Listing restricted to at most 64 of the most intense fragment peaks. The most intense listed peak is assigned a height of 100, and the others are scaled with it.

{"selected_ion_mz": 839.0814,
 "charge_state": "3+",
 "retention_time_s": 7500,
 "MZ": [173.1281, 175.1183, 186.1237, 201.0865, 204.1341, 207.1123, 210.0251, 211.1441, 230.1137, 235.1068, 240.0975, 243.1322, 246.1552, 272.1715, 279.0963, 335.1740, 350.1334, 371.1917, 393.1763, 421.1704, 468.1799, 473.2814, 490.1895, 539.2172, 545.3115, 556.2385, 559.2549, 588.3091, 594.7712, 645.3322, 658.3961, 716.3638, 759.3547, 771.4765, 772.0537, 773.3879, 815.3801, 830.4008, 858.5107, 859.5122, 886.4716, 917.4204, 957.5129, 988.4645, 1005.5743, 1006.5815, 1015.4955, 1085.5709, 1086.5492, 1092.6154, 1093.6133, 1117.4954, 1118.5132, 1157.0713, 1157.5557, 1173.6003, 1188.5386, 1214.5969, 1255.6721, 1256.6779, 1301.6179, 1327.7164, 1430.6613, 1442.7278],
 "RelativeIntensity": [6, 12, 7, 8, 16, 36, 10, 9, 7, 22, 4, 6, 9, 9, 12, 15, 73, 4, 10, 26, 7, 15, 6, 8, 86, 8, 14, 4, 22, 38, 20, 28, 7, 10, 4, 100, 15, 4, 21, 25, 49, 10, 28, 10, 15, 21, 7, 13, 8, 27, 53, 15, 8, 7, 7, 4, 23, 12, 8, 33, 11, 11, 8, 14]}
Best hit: SAAETDKDVAEALEQALGAGDQVAR
Match confidence: high
Alternatives: none found
PTMs: none
Formula: C103H171N31O42
Precursor mass error: +1.0 ppm
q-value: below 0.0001
Source protein: Methyl-accepting chemotaxis protein McpN (mcpN, Q9I055)
Neutral mass: 2514.222 Da
Order taken from the database: S1-A3, E4-V9, Q22-V23
Assignments: 175.1183 y1, 246.1552 y2, 473.2814 y4, 588.3091 y5, 645.3322 y6, 716.3638 y7, 773.3879 y8, 886.4716 y9, 957.5129 y10, 1085.5709 y11, 1214.5969 y12, 230.1137 b3, 917.4204 b9, 988.4645 b10, 1117.4954 b11, 559.2549 b11^2, 1188.5386 b12, 594.7712 b12^2, 1301.6179 b13, 1430.6613 b14, 815.3801 b16^2, 371.1917 internal LEQ

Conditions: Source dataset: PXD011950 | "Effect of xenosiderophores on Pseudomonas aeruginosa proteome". This one is from Pseudomonas aeruginosa PAO1. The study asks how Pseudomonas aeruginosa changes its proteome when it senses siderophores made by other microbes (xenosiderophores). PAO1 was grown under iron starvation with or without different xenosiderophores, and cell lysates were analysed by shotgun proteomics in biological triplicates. Cells lysed by sonication; protein precipitated with ammonium acetate in methanol, reduced, alkylated and digested with trypsin; nanoLC-MS/MS on an EASY-nLC 1000 with a Q Exactive Plus, label-free shotgun proteomics. The sample: strain: PAO1; material: cell lysate; medium: iron-starvation medium. Protein digestion was performed with trypsin.